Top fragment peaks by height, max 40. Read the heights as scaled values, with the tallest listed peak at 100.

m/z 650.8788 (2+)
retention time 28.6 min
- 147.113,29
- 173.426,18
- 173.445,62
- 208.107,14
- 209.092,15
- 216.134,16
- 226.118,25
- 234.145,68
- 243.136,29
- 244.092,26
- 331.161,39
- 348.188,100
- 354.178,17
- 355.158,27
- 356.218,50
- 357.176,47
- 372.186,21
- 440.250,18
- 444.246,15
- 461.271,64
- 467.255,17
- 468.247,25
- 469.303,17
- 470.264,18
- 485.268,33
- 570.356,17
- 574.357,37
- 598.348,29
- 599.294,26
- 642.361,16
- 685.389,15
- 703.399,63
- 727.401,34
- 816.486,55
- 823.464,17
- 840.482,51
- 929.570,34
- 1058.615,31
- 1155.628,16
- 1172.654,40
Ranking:
#1 KNELIEIINSK	99%
Modified residues: none
Chemical formula: C57H101N15O19
Monoisotopic mass: 1299.7398 Da
Share of listed intensity explained: 87%
From protein: Transcription termination factor Rho (rho, Q180Y6)
Residues: 36-46
Residues the ladder does not order: none
Fragment matches: 147.113 = y1, 216.134 = y2-H2O, 226.118 = b2-NH3, 234.145 = y2, 243.136 = int. EL, 244.092 = int. NE, 331.161 = y3-NH3, 348.188 = y3, 354.178 = b3-H2O, 355.158 = b3-NH3, 356.218 = int. ELI, 357.176 = int. NEL, 372.186 = b3, 444.246 = y4-NH3, 461.271 = y4, 467.255 = b4-H2O, 468.247 = b4-NH3, 469.303 = int. LIEI, 470.264 = int. NELI, 485.268 = b4, 574.357 = y5, 598.348 = b5, 642.361 = parent-NH3(2+), 685.389 = y6-H2O, 703.399 = y6, 727.401 = b6, 816.486 = y7, 823.464 = b7-NH3, 840.482 = b7, 929.570 = y8, 1058.615 = y9, 1155.628 = y10-NH3, 1172.654 = y10

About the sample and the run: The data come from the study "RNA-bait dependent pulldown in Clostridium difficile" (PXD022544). Sampled organism(s): Clostridioides difficile 630. Recorded for this sample: strain: 630; material: cell lysate; extract: RNA-bait pull-down eluate (streptavidin beads). The peptides result from digestion with trypsin. Setup: Orbitrap Fusion, HCD.